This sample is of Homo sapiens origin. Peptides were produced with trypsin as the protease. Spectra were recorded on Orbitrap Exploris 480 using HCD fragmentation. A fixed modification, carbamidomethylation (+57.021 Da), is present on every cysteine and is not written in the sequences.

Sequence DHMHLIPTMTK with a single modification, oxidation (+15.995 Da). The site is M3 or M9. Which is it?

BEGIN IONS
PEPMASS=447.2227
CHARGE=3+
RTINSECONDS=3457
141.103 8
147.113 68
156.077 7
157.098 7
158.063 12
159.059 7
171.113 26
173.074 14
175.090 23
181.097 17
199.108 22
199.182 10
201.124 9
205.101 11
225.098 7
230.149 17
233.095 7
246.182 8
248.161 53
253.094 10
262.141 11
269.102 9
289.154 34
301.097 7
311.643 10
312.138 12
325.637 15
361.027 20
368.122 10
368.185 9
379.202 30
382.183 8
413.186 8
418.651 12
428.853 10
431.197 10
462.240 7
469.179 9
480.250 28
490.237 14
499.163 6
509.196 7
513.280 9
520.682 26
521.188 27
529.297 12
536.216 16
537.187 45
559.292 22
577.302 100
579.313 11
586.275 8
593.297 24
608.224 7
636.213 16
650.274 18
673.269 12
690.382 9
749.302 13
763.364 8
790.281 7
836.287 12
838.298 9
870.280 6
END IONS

Fits M3, not M9: y5++ at 289.154, b4 at 537.187 and y5 at 577.302. The site is M3: DHM(ox)HLIPTMTK.

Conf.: 0.98
Labelled peaks:
y1	147.113
y2	248.161
y3	379.202
y4	480.250
y5	577.302
y5++	289.154
y6	690.382
b2	253.094
b4	537.187
b5	650.274
b5++	325.637
b6	763.364
b6++	382.183
y2-H2O	230.149
y3-H2O++	181.097
y4-H2O	462.240
y5-H2O	559.292
b5-CH4SO	586.275
a2	225.098
a4	509.196
int. PT-CO	171.113
int. PT	199.108
int. TM-CO	205.101
int. TM	233.095
int. PTMT	431.197